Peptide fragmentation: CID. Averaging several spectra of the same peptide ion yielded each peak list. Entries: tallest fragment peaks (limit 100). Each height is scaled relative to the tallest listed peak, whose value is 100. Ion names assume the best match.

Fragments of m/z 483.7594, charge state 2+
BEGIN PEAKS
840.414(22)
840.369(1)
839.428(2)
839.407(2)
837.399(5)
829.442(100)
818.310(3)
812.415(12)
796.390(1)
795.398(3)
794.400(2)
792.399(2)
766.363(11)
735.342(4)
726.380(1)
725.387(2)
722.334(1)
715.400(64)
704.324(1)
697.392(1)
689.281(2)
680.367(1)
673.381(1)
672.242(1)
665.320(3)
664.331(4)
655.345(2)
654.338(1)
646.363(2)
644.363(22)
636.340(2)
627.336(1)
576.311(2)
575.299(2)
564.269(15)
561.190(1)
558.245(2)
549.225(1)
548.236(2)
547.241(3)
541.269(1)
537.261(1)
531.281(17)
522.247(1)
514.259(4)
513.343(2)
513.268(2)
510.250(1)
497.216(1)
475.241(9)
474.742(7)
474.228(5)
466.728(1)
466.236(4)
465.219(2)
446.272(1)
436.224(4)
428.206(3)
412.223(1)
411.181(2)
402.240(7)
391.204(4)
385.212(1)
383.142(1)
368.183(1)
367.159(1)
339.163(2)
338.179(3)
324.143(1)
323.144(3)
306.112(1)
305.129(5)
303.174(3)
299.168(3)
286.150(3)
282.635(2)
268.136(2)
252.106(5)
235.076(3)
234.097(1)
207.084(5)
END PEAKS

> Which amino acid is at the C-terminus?
Arginine (R)

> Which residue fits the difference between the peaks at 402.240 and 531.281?
The gap equals 129.041 and corresponds to glutamate (E), which has a residue mass of 129.043.

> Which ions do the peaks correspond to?
b_2-H2O 234.10
b_2 252.11
y_2-NH3 286.15
internal NAL 299.17
y_2 303.17
b_3-H2O 305.13
b_3-NH3 306.11
b_3 323.14
b_3 13C 324.14
y_3-NH3 385.21
y_3 402.24
internal NALE 428.21
b_4 436.22
precursor-NH3^2 475.24
y_4-H2O 513.27
y_4-NH3 514.26
y_4 531.28
b_5-NH3 548.24
y_5-NH3 627.34
a_6 636.34
y_5 644.36
b_6 664.33
y_6-H2O 697.39
y_6 715.40
y_7-NH3 812.42
y_7 829.44

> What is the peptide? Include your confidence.
HNALEVQR
How sure: 99%

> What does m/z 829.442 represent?
The annotation at m/z 829.442 is y_7, which stands for the last 7 residues (NALEVQR), charge 1+.

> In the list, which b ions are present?
b2, b3, b4 and b6.

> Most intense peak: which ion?
m/z 829.442 is labelled y_7, which refers to the last 7 residues (NALEVQR), charge 1+.

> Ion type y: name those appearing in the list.
y2, y3, y4, y5, y6 and y7.